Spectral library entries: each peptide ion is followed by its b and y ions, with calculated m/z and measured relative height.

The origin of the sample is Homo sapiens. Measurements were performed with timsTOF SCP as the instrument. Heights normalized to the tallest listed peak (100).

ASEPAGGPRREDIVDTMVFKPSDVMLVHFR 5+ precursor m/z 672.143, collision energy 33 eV
'322.19','57' y2
'336.20','62' y5++
'401.72','100' y6++
'412.21','51' b9++
'451.26','58' y7++
'459.25','59' y3
'552.29','27' y9++
'558.31','65' y4
'600.81','54' y10++
'612.29','40' b12++
'664.86','59' y11++
'671.40','13' y5
'775.88','27' b15++
'802.44','39' y6
'823.41','29' b9
'826.41','24' b16++
'853.45','26' y14++
'891.93','12' b17++
'901.51','50' y7
'903.97','29' y15++
'941.46','32' b18++
'1014.99','18' b19++
'1016.53','22' y8
'1103.57','22' y9

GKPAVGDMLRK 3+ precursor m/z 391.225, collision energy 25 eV
'409.73','100' y7++
'416.30','23' y3
'445.25','13' y8++
'493.78','44' y9++
'547.34','54' y4
'662.37','38' y5
'719.39','37' y6
'818.46','49' y7
'889.49','30' y8

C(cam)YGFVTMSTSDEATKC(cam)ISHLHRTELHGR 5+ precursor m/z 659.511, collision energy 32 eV
'324.10','37' b2
'369.20','32' y3
'381.12','77' b3
'482.28','34' y4
'503.27','81' y8++
'528.19','34' b4
'559.81','32' y9++
'627.26','51' b5
'671.86','51' y11++
'728.31','10' b6
'728.40','35' y12++
'808.42','100' y13++
'859.35','46' b7
'872.46','37' y14++
'922.99','28' y15++
'958.51','35' y16++

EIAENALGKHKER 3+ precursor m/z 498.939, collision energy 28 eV
'304.16','42' y2
'377.72','100' y6++
'432.26','35' y3
'434.26','55' y7++
'469.78','37' y8++
'526.80','55' y9++
'532.28','9' b10++
'569.32','25' y4
'591.32','78' y10++
'626.84','75' y11++
'754.43','48' y6

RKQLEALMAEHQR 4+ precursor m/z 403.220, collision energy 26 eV
'207.13','12' b3++
'220.62','69' y3++
'263.68','47' b4++
'285.20','30' b2
'303.18','30' y2
'320.66','74' y5++
'386.18','100' y6++
'413.26','51' b3
'440.24','75' y3
'442.72','43' y7++
'526.35','42' b4
'569.28','56' y4
'640.32','55' y5
'655.39','26' b5
'726.43','27' b6
'771.36','40' y6
'839.51','19' b7

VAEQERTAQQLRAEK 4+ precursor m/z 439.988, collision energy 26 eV
'276.16','26' y2
'308.69','77' y5++
'347.19','24' y3
'436.75','100' y7++
'503.29','34' y4
'600.84','75' y10++
'616.38','49' y5
'665.37','30' y11++
'729.39','82' y12++
'744.44','43' y6
'793.92','50' y13++
'872.49','9' y7
'943.53','15' y8

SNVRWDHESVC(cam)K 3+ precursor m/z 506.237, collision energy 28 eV
'307.14','45' y2
'448.21','100' b7++
'493.24','69' y4
'512.73','63' b8++
'556.25','55' b9++
'622.29','72' y5
'715.34','75' y11++
'758.36','35' b6
'759.35','34' y6

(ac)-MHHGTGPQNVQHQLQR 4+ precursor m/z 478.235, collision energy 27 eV
'224.59','55' b3++
'303.18','61' y2
'311.12','10' b2
'332.14','24' b6++
'341.19','80' y5++
'405.22','91' y6++
'416.26','94' y3
'448.18','86' b3
'454.76','77' y7++
'505.20','58' b4
'511.78','98' y8++
'544.32','67' y4
'606.25','100' b5
'615.28','37' b11++
'624.33','30' y10++
'663.27','10' b6
'681.38','66' y5
'809.44','45' y6

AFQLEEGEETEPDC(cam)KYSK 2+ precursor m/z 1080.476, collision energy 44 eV
'347.17','94' b3
'397.21','72' y3
'460.26','67' b4
'525.30','43' y4
'589.30','42' b5
'685.33','74' y5
'718.34','29' b6
'897.41','100' y7
'1026.46','68' y8